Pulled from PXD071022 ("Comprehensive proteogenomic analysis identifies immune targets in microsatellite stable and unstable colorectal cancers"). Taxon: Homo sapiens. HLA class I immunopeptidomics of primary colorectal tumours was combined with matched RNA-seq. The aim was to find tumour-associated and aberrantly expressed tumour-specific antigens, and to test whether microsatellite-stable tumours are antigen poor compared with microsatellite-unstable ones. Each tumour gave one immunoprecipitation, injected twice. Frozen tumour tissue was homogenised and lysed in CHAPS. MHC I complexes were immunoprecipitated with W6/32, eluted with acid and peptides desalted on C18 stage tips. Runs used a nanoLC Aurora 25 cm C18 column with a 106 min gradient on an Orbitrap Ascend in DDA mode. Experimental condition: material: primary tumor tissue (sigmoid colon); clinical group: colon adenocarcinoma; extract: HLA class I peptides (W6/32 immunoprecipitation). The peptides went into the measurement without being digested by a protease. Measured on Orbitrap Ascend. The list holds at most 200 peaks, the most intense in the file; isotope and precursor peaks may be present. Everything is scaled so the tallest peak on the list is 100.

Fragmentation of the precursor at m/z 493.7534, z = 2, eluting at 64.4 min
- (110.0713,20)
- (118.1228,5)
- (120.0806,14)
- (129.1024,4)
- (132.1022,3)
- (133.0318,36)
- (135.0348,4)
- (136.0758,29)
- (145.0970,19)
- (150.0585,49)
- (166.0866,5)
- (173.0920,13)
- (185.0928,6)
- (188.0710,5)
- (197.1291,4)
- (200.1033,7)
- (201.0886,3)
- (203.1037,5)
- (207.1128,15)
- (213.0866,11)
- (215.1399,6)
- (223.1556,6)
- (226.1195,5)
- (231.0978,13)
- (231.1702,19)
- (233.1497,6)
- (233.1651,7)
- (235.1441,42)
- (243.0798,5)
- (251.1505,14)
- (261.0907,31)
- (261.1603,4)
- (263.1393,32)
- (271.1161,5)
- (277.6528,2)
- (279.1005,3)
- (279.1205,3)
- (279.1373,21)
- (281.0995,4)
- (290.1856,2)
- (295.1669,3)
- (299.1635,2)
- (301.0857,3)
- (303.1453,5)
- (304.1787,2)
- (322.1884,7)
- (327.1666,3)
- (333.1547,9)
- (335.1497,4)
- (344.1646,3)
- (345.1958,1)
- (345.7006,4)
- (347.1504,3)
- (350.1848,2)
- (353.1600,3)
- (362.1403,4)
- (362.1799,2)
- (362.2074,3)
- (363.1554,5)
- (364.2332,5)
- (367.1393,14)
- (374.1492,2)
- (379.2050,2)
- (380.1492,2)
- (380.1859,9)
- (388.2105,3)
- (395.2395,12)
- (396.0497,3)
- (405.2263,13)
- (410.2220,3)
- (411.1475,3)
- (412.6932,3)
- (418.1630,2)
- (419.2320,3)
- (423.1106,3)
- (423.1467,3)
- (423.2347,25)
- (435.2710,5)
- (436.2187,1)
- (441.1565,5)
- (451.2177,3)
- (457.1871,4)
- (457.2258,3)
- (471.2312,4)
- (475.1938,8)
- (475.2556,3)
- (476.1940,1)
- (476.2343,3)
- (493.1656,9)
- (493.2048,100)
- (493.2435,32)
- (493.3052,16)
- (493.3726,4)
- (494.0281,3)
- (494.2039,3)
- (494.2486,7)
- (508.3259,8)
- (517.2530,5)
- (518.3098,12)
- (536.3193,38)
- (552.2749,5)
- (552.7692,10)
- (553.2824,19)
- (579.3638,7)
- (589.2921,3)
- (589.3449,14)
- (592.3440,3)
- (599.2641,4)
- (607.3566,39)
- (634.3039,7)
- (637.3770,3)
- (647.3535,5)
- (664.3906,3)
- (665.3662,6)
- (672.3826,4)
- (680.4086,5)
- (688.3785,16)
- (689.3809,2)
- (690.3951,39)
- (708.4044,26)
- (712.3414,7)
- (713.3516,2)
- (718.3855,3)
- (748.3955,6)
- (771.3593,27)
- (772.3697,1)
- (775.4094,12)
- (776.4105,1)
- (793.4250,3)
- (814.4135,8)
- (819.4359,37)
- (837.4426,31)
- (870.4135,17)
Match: TALHLATEM
Assignment confidence: secure, 99%
Monoisotopic mass: 985.4903 Da; Explained intensity: 37%; Bond coverage: 6 of 8; Organism: Homo sapiens; Neutral mass: 985.492 Da
Fragment assignments: 150.0585 [y1+]; 690.3951 [b7-H2O+]; 607.3566 [b6+]; 536.3193 [b5+]; 819.4359 [b8-H2O+]; 837.4426 [b8+]; 261.0907 [y2-H2O+]; 708.4044 [b7+]; 423.2347 [b4+]; 110.0713 [H immonium]; 145.0970 [a2+]; 589.3449 [b6-H2O+]; 405.2263 [b4-H2O+]; 173.0920 [b2+]; 518.3098 [b5-H2O+]; 395.2395 [a4+]; 508.3259 [a5+]; 814.4135 [y7+]; 579.3638 [a6+]; 322.1884 [int(ALH)]; 364.2332 [int(LHL)]; 435.2710 [int(ALHL)]; 680.4086 [a7+]; 362.1403 [y3-H2O+]; 345.7006 [b7-H2O++]; 419.2320 [b8++]; 279.1005 [y2+]; 410.2220 [b8-H2O++]; 304.1787 [b6++]; 380.1492 [y3+]